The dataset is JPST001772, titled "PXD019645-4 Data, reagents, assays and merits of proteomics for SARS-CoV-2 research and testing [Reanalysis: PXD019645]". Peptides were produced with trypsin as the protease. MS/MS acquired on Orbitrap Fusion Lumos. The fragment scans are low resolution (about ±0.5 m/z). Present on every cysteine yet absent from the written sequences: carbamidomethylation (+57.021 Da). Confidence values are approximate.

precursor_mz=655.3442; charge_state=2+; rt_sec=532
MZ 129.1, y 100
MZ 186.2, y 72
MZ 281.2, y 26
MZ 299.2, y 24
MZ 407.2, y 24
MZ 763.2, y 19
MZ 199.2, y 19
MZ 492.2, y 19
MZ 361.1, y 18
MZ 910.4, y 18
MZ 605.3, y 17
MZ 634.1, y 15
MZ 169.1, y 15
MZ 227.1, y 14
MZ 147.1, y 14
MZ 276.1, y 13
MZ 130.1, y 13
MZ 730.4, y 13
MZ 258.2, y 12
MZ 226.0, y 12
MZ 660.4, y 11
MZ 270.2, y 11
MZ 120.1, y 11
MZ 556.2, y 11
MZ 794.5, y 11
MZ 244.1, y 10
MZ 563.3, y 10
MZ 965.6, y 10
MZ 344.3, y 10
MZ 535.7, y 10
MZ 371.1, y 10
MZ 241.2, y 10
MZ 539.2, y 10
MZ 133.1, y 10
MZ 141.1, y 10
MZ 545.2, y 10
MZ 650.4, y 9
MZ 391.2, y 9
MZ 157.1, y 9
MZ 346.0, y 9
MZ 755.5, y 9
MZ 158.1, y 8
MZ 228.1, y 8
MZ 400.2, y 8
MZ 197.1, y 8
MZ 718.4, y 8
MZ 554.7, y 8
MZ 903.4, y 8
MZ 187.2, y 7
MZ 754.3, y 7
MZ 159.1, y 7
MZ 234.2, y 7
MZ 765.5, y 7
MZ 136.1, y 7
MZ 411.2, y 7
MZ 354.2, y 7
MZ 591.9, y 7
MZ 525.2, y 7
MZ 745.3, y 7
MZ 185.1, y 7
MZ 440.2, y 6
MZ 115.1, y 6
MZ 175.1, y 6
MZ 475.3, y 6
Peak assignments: 147.1: y1, 276.1: y2, 407.2: y3, 763.2: y6, 910.4: y7, 186.2: b2, 299.2: b3, 400.2: b4, 903.4: b8, 129.1: y1-H2O, 258.2: y2-H2O, 745.3: y6-H2O, 169.1: b2-NH3, 281.2: b3-H2O, 120.1: Imm-F
Proposed sequence: GKLTFENIMEK
Posterior probability: 0.99
Modifications: none
Precursor mass error: -0.7 ppm
Explained intensity: 44%
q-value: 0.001